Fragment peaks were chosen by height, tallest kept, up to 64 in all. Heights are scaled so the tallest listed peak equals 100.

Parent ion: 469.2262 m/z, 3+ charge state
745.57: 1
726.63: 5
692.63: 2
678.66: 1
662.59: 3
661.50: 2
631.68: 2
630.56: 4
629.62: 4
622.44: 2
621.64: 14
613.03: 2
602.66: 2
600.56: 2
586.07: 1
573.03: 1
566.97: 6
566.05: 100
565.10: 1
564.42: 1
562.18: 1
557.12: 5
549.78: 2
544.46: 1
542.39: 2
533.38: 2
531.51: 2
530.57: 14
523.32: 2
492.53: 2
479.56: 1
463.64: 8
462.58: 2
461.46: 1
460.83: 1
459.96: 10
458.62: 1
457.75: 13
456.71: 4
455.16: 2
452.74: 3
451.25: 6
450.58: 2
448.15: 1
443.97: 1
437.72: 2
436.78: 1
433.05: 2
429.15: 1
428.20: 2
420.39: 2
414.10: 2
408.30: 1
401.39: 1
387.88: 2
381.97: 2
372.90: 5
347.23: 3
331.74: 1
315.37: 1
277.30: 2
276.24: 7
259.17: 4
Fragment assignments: y5 = 629.62, y6++ +D = 372.90, y8++ +WE = 530.57, y9++ +A = 566.05, b2 +FQ = 276.24, b3 +A = 347.23, b5 +WE = 662.59, b7++ +DH = 457.75, b2-NH3 = 259.17
Assignment: FQAWEDHFLGR 99%
Modified residues: none
Chemical formula: C66H88N18O17
Theoretical neutral mass: 1404.6575 Da
Mass error: -0.5 ppm
Intensity explained: 53%
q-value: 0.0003
Measured neutral mass: 1404.657 Da
Residues whose order the peaks leave open: F1-Q2, W4-E5, F8-R11

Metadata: Sample from Selaginella moellendorffii. Experimental condition: run type: fraction series; material: green tissue; extract: native protein extract, size exclusion chromatography; fraction: SEC fraction 06. The digesting enzyme was trypsin. Instrument of acquisition: Orbitrap Fusion Lumos. Expect fragment mass errors of up to 0.5 m/z.